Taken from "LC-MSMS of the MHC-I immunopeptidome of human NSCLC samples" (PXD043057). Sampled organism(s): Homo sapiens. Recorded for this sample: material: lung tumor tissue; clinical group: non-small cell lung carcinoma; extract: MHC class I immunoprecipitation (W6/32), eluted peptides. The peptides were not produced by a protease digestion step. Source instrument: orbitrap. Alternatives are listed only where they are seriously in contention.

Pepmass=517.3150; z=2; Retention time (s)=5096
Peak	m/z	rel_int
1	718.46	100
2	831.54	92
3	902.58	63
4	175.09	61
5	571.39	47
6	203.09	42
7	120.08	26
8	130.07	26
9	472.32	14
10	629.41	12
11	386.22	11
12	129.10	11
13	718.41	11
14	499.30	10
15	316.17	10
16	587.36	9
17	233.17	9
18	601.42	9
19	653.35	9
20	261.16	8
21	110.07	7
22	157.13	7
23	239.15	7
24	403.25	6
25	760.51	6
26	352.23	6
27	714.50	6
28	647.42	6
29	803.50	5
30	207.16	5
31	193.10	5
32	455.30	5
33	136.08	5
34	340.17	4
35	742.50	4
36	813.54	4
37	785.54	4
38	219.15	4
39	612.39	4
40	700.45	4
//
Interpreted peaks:
472.32	y4
571.39	y5 +V
718.46	y6 +F
831.54	y7 +L
902.58	y8 +A
203.09	b2 +MA
316.17	b3 +L
718.41	b6 +FVR
455.30	y4-17
175.09	a2
233.17	int(LF-28)
261.16	int(LF)
403.25	int(FVR)
120.08	Imm-F
Plausible peptides: {"MALFVRLLA": "99%"}
Modified residues: none; Chemical formula: C49H84N12O10S; Monoisotopic mass: 1032.6154 Da; Mass error: +0.0 ppm; Matched intensity: 72%; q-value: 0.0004; Source protein: Transforming growth factor-beta-induced protein ig-h3 (TGFBI, Q15582); Location: 1-9; Taxon: Homo sapiens